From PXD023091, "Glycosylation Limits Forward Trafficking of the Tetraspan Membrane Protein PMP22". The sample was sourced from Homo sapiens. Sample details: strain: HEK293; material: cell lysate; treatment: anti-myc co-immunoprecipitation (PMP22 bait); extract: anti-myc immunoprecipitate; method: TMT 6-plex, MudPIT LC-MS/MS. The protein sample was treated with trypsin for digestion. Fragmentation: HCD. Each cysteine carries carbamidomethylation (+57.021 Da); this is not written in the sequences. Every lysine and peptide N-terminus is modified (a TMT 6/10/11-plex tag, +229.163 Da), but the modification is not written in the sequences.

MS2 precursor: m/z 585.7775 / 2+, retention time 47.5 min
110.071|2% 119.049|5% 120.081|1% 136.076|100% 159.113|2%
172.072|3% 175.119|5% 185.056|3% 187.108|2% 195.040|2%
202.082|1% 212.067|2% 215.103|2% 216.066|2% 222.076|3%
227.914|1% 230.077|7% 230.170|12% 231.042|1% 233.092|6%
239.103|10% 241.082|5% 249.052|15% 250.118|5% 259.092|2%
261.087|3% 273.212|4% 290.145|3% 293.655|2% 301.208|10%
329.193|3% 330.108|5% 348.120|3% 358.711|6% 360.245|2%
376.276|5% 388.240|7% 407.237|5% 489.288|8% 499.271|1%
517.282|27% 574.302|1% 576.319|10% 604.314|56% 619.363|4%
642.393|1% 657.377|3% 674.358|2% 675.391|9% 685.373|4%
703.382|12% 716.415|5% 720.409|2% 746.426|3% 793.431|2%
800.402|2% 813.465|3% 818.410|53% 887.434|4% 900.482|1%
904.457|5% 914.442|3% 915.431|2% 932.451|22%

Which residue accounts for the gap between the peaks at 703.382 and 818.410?
Observed 115.028, residue mass 115.027, matched to aspartate (D).

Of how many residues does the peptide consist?
Residue count: 9.

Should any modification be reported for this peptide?
No.

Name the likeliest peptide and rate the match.
ASESVDNYG (prob. 0.99)

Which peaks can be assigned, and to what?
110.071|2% [unknown] 119.049|5% [unknown] 120.081|1% [unknown] 136.076|100% [imm. Y] 159.113|2% [internal SV-CO]
172.072|3% [unknown] 175.119|5% [unknown] 185.056|3% [unknown] 187.108|2% [internal SV] 195.040|2% [unknown]
202.082|1% [internal DN-CO] 212.067|2% [unknown] 215.103|2% [internal VD] 216.066|2% [unknown] 222.076|3% [unknown]
227.914|1% [unknown] 230.077|7% [internal DN] 230.170|12% [whole tag] 231.042|1% [unknown] 233.092|6% [unknown]
239.103|10% [y2+] 241.082|5% [unknown] 249.052|15% [unknown] 250.118|5% [unknown] 259.092|2% [unknown]
261.087|3% [unknown] 273.212|4% [a1+] 290.145|3% [unknown] 293.655|2% [unknown] 301.208|10% [b1+]
329.193|3% [unknown] 330.108|5% [unknown] 348.120|3% [unknown] 358.711|6% [unknown] 360.245|2% [a2+]
376.276|5% [unknown] 388.240|7% [b2+] 407.237|5% [unknown] 489.288|8% [a3+] 499.271|1% [b3-H2O+]
517.282|27% [b3+] 574.302|1% [unknown] 576.319|10% [a4+] 604.314|56% [b4+] 619.363|4% [unknown]
642.393|1% [unknown] 657.377|3% [unknown] 674.358|2% [unknown] 675.391|9% [a5+] 685.373|4% [b5-H2O+]
703.382|12% [b5+] 716.415|5% [unknown] 720.409|2% [unknown] 746.426|3% [unknown] 793.431|2% [unknown]
800.402|2% [b6-H2O+] 813.465|3% [unknown] 818.410|53% [b6+] 887.434|4% [unknown] 900.482|1% [unknown]
904.457|5% [a7+] 914.442|3% [b7-H2O+] 915.431|2% [b7-NH3+] 932.451|22% [b7+]